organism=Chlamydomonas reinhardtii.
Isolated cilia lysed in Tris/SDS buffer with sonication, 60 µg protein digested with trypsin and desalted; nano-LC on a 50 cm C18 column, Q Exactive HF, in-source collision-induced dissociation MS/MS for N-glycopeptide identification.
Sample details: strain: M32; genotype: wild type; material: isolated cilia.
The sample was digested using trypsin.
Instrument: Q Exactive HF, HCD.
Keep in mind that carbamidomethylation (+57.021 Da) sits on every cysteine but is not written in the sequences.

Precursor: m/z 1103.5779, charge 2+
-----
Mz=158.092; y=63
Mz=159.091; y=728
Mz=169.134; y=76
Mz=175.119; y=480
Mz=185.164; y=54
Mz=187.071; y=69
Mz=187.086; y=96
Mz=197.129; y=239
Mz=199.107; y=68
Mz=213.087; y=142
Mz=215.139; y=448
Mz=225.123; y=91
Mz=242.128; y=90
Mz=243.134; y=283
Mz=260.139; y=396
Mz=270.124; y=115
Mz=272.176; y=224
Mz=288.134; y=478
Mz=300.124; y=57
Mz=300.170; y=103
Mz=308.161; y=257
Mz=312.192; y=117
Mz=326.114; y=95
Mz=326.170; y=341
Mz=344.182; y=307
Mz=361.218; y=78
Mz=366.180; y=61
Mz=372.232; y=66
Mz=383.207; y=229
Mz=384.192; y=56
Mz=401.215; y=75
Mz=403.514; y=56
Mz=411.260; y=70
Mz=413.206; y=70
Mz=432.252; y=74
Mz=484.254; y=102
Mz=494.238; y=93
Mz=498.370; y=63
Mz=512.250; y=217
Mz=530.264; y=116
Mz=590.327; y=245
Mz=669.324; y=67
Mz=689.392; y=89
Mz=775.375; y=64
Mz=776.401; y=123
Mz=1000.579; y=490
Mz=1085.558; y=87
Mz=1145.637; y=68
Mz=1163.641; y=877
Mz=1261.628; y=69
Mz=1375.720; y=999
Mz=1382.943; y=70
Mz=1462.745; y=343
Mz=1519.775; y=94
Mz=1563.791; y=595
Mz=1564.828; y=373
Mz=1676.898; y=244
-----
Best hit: EITWLTSPDYPTLVSAASVR [near certain]
Chemical formula: C100H156N24O32
Calculated monoisotopic mass: 2205.1317 Da
Mass error: +4.3 ppm
Share of listed intensity explained: 79%
Bonds covered: 13 of 19
Protein: adenylate kinase (CHLRE_12g519950v5, A0A2K3D425)
Protein positions: 2188-2207
Taxon: Chlamydomonas reinhardtii
Order not shown by the fragments: E1-I2, P8-D9, P11-L13, S15-A16, S18-V19
Ion assignments: 158.09 y1-17; 159.09 imm(W); 175.12 y1; 199.11 int. PT; 213.09 int. PD; 215.14 a2; 225.12 b2-18; 243.13 b2; 260.14 int. TW-28; 270.12 int. TW-18; 272.18 int. WL-28; 288.13 int. TW; 300.17 int. WL; 312.19 int. PTL; 326.17 b3-18; 344.18 b3; 361.22 y3; 383.21 int. ITW-18; 401.22 int. ITW; 411.26 int. PTLV; 432.25 y4; 512.25 b4-18; 530.26 b4; 590.33 y6; 689.39 y7; 1000.58 y10; 1145.64 y11-18; 1163.64 y11; 1261.63 y12-17; 1375.72 y13; 1462.75 y14; 1563.79 y15; 1676.90 y16